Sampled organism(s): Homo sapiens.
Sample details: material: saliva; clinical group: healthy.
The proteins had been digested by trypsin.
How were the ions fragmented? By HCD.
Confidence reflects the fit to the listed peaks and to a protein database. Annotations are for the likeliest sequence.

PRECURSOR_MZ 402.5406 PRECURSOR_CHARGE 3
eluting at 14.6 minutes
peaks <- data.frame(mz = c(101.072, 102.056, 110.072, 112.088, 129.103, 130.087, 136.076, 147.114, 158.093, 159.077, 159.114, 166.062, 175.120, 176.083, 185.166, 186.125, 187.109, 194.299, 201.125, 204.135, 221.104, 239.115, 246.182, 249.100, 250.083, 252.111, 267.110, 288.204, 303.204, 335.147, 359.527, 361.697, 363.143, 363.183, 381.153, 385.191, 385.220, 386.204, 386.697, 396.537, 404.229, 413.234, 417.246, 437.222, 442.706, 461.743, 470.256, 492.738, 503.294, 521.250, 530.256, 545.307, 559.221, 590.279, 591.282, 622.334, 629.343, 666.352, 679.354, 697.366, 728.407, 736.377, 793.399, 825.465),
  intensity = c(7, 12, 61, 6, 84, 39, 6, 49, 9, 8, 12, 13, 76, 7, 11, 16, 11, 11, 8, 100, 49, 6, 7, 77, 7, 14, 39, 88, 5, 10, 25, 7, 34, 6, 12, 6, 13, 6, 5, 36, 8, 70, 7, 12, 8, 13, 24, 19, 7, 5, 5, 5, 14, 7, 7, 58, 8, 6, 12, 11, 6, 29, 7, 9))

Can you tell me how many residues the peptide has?
It contains 11 residues.

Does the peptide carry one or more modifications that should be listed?
The answer is no.

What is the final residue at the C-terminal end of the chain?
Lysine (K)

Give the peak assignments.
y(2): 204.135
y(1)-H2O: 129.103
b(2)-H2O: 249.100
y(8)^2: 413.234
immonium H: 110.072
PVRGPD internal: 622.334
y(1): 147.114
y(1)-NH3: 130.087
b(2): 267.110
precursor-H2O^3: 396.537
b(3)-H2O: 363.143
y(10)^3: 359.527
y(9)^2: 470.256
b(9)-H2O^2: 492.738
y(2)-H2O: 186.125
HN internal: 252.111
y(9)-NH3^2: 461.743
a(1): 102.056
b(3): 381.153
y(2)-NH3: 187.109
y(8): 825.465
y(8)-H2O^2: 404.229
y(6): 629.343
y(7): 728.407
a(2): 239.115
immonium R-NH3: 112.088
b(10)-H2O^2: 521.250
b(7)-H2O^2: 386.697
b(10)^2: 530.256

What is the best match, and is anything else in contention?
EHNPVRGPDGK (prob. 0.99)